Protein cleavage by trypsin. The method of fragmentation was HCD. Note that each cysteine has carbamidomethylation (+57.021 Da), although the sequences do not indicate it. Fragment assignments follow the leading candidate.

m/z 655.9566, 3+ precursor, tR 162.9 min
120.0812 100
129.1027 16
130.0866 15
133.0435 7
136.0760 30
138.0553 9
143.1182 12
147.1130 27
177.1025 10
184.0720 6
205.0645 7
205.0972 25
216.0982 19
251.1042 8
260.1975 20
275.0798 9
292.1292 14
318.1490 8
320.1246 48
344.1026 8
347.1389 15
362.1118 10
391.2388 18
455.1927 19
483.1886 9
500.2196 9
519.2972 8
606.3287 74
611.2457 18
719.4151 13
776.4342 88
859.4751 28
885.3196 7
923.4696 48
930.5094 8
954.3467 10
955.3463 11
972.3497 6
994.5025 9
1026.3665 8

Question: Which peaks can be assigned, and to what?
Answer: 147.1130 y1 +K | 260.1975 y2 +L | 391.2388 y3 +M | 519.2972 y4 +Q | 606.3287 y5 +S | 719.4151 y6 +I | 776.4342 y7 +G | 923.4696 y8 +M[+15.9949] | 994.5025 y9 +A | 205.0972 b2 +FG | 320.1246 b3 +D | 483.1886 b4 +Y | 611.2457 b5 +Q | 885.3196 b7 +CN | 972.3497 b8 +S | 129.1027 y1-H2O | 130.0866 y1-NH3 | 859.4751 y8-CH4SO | 930.5094 y9-CH4SO | 954.3467 b8-H2O | 1026.3665 b9-NH3 | 177.1025 a2 | 292.1292 a3 | 455.1927 a4 | 205.0645 internal-M[+15.9949]G | 216.0982 internal-SQ | 275.0798 internal-CN | 318.1490 internal-M[+15.9949]GI | 344.1026 internal-CNS-H2O | 347.1389 internal-SQM | 362.1118 internal-CNS | 120.0812 immonium F | 133.0435 immonium C(cam) | 136.0760 immonium Y | 955.3463 b8-H2O M+1

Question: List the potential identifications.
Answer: FGDYQCNSAM[+15.9949]GISQMLK
P(correct): 99%
Runners-up: none

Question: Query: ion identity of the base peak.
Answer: The peak at m/z 120.0812 is assigned to immonium F, which represents the immonium ion of phenylalanine.